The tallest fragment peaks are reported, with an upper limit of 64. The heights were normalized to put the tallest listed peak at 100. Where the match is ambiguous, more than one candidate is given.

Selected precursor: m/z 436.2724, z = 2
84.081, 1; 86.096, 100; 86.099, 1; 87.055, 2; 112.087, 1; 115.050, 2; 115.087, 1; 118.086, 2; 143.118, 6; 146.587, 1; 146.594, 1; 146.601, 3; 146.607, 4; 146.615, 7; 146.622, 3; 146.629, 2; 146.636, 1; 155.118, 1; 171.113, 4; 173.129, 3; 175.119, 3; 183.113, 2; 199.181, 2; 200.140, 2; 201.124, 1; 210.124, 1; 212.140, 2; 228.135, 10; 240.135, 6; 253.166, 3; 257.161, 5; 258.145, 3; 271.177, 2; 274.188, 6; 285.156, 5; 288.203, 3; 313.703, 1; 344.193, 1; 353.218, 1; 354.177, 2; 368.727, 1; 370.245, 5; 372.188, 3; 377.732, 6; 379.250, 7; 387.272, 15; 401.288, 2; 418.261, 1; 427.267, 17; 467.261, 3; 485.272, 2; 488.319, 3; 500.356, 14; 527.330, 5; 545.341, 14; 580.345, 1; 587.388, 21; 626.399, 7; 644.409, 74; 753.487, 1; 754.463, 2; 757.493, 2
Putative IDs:
  GGLGSIIRV (prob. 99%)
Formula: C38H70N12O11 | Calculated monoisotopic mass: 870.5287 Da | Error: +1.8 ppm | Share of listed intensity explained: 84% | Bonds covered: 7 of 8 | From protein: Actin-related protein 2/3 complex subunit 5-like protein (ARPC5L, Q9BPX5) | Residues: 138-146 | Taxon: Homo sapiens | Measured neutral mass: 870.530 Da | Residues whose order the peaks leave open: none
Fragment ions: 86.096 [imm(L/I)], 87.055 [a2], 112.087 [imm(R-NH3)], 115.050 [b2], 118.086 [y1], 143.118 [int GL-CO], 171.113 [int GL], 173.129 [int SI-CO], 183.113 [int SI-H2O], 200.140 [a3], 201.124 [int SI], 210.124 [b3-H2O], 228.135 [b3], 240.135 [int LGS-H2O], 257.161 [y2-NH3], 258.145 [int LGS], 274.188 [y2], 285.156 [b4], 313.703 [y6-H2O^2], 344.193 [a5], 354.177 [b5-H2O], 368.727 [b8-H2O^2], 370.245 [y3-NH3], 372.188 [b5], 377.732 [b8^2], 379.250 [y7^2], 387.272 [y3], 427.267 [p-H2O^2], 467.261 [b6-H2O], 485.272 [b6], 500.356 [y4], 580.345 [b7-H2O], 587.388 [y5], 626.399 [y6-H2O], 644.409 [y6], 754.463 [b8], 757.493 [y7]

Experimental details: The sample is from Homo sapiens. Conditions of this sample: run type: fraction series; strain: SK-N-MC expressing HLA-A*02:01; material: cells; health: Ewing sarcoma; treatment: interferon gamma; dose: 100 IU/mL; time: 24 h; extract: HLA class I peptides (bb7.2 immunoprecipitation); fraction: 4. Proteolytic digestion was not part of the sample preparation. Acquired on Orbitrap Fusion with HCD.